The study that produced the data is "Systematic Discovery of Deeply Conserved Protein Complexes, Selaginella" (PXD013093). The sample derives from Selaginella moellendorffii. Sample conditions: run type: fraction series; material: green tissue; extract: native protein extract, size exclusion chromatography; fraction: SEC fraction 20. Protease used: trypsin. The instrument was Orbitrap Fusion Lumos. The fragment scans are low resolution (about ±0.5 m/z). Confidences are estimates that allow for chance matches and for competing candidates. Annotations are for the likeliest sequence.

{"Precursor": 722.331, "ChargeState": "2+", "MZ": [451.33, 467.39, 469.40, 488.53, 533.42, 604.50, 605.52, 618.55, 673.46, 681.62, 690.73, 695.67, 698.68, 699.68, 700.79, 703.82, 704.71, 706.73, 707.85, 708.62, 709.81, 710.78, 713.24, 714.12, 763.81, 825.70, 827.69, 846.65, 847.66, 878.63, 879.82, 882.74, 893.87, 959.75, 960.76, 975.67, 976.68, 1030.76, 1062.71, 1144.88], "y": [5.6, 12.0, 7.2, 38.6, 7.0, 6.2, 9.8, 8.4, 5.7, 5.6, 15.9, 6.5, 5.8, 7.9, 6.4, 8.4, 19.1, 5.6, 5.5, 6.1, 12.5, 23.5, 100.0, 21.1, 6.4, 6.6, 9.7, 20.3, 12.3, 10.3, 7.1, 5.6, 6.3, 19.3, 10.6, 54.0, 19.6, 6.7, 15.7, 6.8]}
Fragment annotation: 533.42 -> y4, 878.63 -> y7 +PFT, 975.67 -> y8 +P, 488.53 -> y8++, 1062.71 -> y9 +S, 605.52 -> y10++ +F, 469.40 -> b4, 451.33 -> b4-H2O, 713.24 -> precursor-H2O++, 879.82 -> y7 iso1, 976.68 -> y8 iso1
Candidate peptides:
1. FSFSPPFTENDR [0.90]
Formula: C66H90N16O21
Monoisotopic mass: 1442.6466 Da
Backbone bonds with an ion: 5 of 11
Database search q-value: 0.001
Taxon: Selaginella moellendorffii
Neutral mass: 1442.647 Da
Order not shown by the fragments: F1-S2, P6-T8, E9-R12